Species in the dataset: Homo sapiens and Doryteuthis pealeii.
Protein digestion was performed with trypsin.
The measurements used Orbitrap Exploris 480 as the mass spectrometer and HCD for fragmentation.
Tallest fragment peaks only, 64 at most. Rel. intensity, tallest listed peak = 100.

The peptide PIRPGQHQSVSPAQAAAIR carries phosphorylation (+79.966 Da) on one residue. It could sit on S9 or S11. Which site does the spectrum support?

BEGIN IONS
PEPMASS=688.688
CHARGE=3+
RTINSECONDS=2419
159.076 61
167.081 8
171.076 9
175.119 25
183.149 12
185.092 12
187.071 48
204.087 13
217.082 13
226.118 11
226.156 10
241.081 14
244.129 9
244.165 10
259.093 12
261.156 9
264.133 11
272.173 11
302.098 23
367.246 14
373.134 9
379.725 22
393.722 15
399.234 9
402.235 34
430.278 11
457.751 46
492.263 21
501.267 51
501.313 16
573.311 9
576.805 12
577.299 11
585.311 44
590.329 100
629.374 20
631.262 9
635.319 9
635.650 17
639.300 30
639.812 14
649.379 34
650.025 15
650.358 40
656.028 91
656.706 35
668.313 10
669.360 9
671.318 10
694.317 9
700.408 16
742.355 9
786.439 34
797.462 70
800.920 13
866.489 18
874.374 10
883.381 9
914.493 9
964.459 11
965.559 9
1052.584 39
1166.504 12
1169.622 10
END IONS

b9(2+) at 501.267 and y9 at 964.459 can be explained by S11 but not by S9. The peptide is PIRPGQHQSVS[+79.9663]PAQAAAIR, with the modification on S11.

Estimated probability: 0.99
Fragment matches: y1 = 175.119, a2 = 183.149, b3 = 367.246, b7(2+) = 393.722, y8(2+) = 399.234, y4 = 430.278, b8(2+) = 457.751, b9-H2O(2+) = 492.263, b9(2+) = 501.267, y5 = 501.313, b11-H3PO4(2+) = 585.311, y6 = 629.374, y12(2+) = 639.812, b6 = 649.379, parent-H3PO4(3+) = 656.028, b13-H3PO4(2+) = 669.360, y7 = 700.408, b7 = 786.439, y8 = 797.462, y9-H3PO4 = 866.489, b8 = 914.493, y9 = 964.459, y10-H3PO4 = 965.559, y11-H3PO4 = 1052.584, b11-H3PO4 = 1169.622